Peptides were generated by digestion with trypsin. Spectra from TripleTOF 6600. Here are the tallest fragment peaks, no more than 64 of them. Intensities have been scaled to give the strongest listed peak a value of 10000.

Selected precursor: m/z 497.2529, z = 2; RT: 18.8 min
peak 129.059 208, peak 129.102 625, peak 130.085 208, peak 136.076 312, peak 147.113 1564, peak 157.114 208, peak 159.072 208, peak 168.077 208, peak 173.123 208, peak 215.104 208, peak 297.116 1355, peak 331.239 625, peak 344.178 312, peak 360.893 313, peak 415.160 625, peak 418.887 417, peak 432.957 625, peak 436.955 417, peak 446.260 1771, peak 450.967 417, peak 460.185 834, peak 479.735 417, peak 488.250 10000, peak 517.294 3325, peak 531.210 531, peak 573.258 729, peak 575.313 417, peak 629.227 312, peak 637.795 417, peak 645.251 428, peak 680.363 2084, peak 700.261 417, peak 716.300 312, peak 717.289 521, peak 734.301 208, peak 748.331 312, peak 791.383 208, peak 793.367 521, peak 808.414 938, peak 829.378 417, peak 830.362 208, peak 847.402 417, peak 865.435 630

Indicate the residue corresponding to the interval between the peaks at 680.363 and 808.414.
Subtraction gives 128.051, which matches the residue mass of glutamine (Q) (128.059).

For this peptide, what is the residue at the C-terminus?
That is lysine (K).

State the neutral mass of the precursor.
The value is 992.491 Da, the product of (m/z − 1.00728) and 2.

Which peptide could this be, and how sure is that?
QGQYADAIK
Estimated confidence: firm, 99%
Other candidates: none

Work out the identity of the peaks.
488.250  prec-H2O++
517.294  y5+
680.363  y6+
446.260  y4+
147.113  y1+
297.116  b3-NH3+
808.414  y7+
460.185  b4-NH3+
865.435  y8+
129.102  y1-H2O+
331.239  y3+
531.210  b5-NH3+
717.289  b7-NH3+
645.251  b6-H2O+
829.378  b8-H2O+
847.402  b8+
136.076  immonium Y
716.300  b7-H2O+
130.085  y1-NH3+
168.077  b2-H2O+
734.301  b7+
791.383  y7-NH3+
830.362  b8-NH3+

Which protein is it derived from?
Sperm-associated antigen 1A like (CEY00_Acc24591, A0A2R6PW40), residues 386 to 394 (shared; other genes: 1).

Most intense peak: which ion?
The ion observed at m/z 488.250 is prec-H2O++. It represents the whole peptide after loss of water.

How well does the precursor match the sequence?
Error -1.5 ppm vs. calculated m/z 497.2536.